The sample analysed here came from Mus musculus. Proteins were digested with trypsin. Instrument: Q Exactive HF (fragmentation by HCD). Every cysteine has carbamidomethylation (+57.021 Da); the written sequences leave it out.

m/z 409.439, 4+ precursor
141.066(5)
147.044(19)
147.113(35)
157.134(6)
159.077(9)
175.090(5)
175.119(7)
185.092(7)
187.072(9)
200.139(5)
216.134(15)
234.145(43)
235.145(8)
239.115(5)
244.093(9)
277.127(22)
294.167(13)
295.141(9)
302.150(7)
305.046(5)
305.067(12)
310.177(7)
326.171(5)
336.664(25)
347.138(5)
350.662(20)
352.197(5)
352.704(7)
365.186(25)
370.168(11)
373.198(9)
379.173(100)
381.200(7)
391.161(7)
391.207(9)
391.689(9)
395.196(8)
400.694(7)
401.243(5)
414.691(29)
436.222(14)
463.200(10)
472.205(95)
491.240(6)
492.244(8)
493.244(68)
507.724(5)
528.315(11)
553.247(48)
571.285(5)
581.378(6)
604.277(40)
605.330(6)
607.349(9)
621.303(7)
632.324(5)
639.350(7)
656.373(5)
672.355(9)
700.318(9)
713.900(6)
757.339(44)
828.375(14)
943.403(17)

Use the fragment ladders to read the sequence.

The precursor appears at m/z 409.439 with charge 4+; its neutral mass is 1633.727 Da.

y fragments, read from the C-terminus, starting with one water and one proton (19.018):
y1 147.113: +128.095 = K
y2 234.145: +87.032 = S
y3 365.186: +131.041 = M
y4 436.222: +71.036 = A
y5 493.244: +57.022 = G
y6 621.303: +128.059 = Q
Going from the last y ion to the whole peptide (MH+): 1013.43 = a gap of unknown composition

From a start of one proton (1.007), the b ions read from the N-terminal end:
b2 294.167: +293.160 = possibly H + R
b3 381.200: +87.033 = S
b5 553.247: +172.047 = possibly D + G
b6 700.318: +147.071 = F
b7 757.339: +57.021 = G
b8 828.375: +71.036 = A
b9 943.403: +115.028 = D

Given the precursor mass, the b ion at 943.403 and the y ion at 621.303 break bonds that are 71.04 apart: A

The steps fix [gap 293.160]S[gap 172.047]FGADAQGAMSK, where a mass stands for residues that they leave open.

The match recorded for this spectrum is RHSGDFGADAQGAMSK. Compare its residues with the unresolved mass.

RH accounts for the 293.160 gap (calc. 293.160).
GD accounts for the 172.047 gap (calc. 172.048).
Its calculated mass is 1633.727 Da, and the precursor gives 1633.727.

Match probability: 0.99
Labelled peaks: 379.173 [b7^2], 472.205 [b9^2], 493.244 [y5], 553.247 [b5], 757.339 [b7], 234.145 [y2], 604.277 [y6-17], 147.113 [y1], 414.691 [b8^2], 365.186 [y3], 277.127 [b5^2], 350.662 [b6^2], 943.403 [b9], 216.134 [y2-18], 828.375 [b8], 436.222 [y4], 294.167 [b2], 370.168 [b7-18^2], 463.200 [b9-18^2], 700.318 [b6], 187.072 [int AD], 244.093 [int GAD], 159.077 [int AD-28], 621.303 [y6], 391.161 [int DFGA], 381.200 [b3], 302.150 [y6-18^2], 507.724 [b10^2], 347.138 [int GAMS]